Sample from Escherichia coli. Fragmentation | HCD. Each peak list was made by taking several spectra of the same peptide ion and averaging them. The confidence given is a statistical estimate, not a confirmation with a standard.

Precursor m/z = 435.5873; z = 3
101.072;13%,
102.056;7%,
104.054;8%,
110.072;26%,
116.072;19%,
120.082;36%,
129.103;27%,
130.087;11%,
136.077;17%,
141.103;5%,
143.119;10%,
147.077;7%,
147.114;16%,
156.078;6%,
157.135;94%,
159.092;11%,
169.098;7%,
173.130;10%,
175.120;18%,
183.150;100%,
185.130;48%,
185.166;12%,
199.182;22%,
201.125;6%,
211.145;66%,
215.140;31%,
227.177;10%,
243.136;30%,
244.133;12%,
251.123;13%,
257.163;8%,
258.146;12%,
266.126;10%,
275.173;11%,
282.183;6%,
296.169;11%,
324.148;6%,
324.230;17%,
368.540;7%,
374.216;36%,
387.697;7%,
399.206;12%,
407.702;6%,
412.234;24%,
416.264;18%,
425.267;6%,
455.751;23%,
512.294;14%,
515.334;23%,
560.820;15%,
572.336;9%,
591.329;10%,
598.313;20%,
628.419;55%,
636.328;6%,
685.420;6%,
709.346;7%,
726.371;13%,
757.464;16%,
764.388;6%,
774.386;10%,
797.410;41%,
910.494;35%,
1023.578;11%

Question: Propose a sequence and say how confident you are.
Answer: LAPLLAQWHQK [very strong, 99%]

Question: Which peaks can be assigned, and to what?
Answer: 147.114 is y1 +K, 275.173 is y2 +Q, 412.234 is y3 +H, 598.313 is y4 +W, 726.371 is y5 +Q, 797.410 is y6 +A, 399.206 is y6^2, 910.494 is y7 +L, 455.751 is y7^2, 1023.578 is y8 +L, 512.294 is y8^2, 560.820 is y9^2 +P, 374.216 is y9^3, 185.130 is b2 +LA, 282.183 is b3 +P, 129.103 is y1-H2O, 130.087 is y1-NH3, 257.163 is y2-H2O, 258.146 is y2-NH3, 709.346 is y5-NH3, 157.135 is a2, 324.230 is int PLL, 101.072 is immonium Q, 110.072 is immonium H, 159.092 is immonium W